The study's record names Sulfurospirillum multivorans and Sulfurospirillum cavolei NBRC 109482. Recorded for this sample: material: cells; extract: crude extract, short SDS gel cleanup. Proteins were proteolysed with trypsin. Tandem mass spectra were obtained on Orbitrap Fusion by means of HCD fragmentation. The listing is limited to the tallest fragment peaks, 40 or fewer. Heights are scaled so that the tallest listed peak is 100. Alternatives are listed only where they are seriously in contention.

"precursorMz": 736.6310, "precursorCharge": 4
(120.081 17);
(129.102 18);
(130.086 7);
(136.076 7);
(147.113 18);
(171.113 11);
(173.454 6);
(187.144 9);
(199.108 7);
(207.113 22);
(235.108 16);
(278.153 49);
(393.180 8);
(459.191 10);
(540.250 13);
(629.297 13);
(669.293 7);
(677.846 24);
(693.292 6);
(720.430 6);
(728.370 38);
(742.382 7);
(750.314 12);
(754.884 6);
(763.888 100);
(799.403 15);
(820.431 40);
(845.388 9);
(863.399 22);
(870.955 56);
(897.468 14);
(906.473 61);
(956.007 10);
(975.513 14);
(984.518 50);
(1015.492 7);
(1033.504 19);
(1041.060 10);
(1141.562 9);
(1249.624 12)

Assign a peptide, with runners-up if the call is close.
- FSPTMEGLLGVATLATGRPVYLEFDMK, near certain

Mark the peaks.
120.081 imm. F
129.102 y1-H2O
130.086 y1-NH3
136.076 imm. Y
147.113 y1
171.113 internal GL
199.108 internal PT
207.113 a2
235.108 b2
278.153 y2
393.180 y3
459.191 internal PTME
540.250 y4
629.297 internal PTMEGL
669.293 y5
677.846 y11++
693.292 b6
728.370 y12++
750.314 b7
754.884 y13-H2O++
763.888 y13++
820.431 y14++
845.388 b8-H2O
863.399 b8
870.955 y15++
897.468 y16-H2O++
906.473 y16++
956.007 y17++
975.513 y18-H2O++
984.518 y18++
1015.492 b10-H2O
1033.504 b10
1041.060 y19++
1141.562 y9

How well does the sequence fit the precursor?
Error +0.9 ppm vs. calculated m/z 736.6303.

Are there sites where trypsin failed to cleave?
No, none.

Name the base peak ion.
m/z 763.888 corresponds to y13++, i.e. the last 13 residues (ATGRPVYLEFDMK), charge 2+.